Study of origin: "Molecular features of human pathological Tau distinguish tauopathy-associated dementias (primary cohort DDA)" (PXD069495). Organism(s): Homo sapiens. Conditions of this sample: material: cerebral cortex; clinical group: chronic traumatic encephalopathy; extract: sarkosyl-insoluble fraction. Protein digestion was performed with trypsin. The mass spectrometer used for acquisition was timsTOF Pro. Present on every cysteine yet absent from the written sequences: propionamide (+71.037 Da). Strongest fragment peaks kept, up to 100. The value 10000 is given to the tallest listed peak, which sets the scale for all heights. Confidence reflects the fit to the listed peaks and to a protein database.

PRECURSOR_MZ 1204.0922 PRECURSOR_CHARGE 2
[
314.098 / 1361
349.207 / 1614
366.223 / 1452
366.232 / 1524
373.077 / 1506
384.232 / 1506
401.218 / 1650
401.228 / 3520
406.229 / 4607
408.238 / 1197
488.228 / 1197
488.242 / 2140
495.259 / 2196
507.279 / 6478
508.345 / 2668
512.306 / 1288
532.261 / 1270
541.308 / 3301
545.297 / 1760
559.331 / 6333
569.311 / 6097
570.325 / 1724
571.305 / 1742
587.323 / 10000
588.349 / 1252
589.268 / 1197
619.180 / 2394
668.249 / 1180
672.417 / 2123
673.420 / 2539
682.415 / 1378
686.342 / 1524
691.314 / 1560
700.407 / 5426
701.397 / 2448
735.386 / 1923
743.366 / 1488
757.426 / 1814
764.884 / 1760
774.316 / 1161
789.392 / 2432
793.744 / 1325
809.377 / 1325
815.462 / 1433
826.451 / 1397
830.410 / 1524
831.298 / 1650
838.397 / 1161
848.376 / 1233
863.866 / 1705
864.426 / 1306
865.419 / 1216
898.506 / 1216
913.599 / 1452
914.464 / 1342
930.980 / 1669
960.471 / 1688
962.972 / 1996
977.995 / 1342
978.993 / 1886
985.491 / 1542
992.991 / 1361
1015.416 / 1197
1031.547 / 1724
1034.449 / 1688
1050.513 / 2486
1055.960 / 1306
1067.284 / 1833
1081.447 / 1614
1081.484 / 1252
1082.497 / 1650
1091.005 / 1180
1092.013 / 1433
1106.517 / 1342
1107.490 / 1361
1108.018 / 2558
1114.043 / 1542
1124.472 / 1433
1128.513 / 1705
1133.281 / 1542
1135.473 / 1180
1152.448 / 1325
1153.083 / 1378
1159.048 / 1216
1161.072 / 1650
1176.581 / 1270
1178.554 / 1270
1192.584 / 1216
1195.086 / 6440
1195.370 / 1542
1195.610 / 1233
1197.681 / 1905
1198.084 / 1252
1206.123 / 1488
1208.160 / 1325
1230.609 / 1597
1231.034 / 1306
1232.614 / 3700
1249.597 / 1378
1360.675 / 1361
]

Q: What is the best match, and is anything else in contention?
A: LLCSVIGGTDQAQWEDITGTTK [confident]

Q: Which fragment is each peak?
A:
y3	349.21
y4	406.23
y5	507.28
y7	735.39
y8	864.43
y9	1050.51
y10	1178.55
y11	1249.60
y18(2+)	960.47
y20(2+)	1091.01
b3	401.22
b5	587.32
b6	700.41
b7	757.43
y20-NH3(2+)	1082.50
b5-H2O	569.31
prec-H2O(2+)	1195.09

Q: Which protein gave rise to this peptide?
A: Ankyrin-1 (ANK1, P16157), residues 1172 to 1193.

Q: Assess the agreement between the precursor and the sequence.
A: The computed m/z is 1204.0941; the error is therefore -1.6 ppm.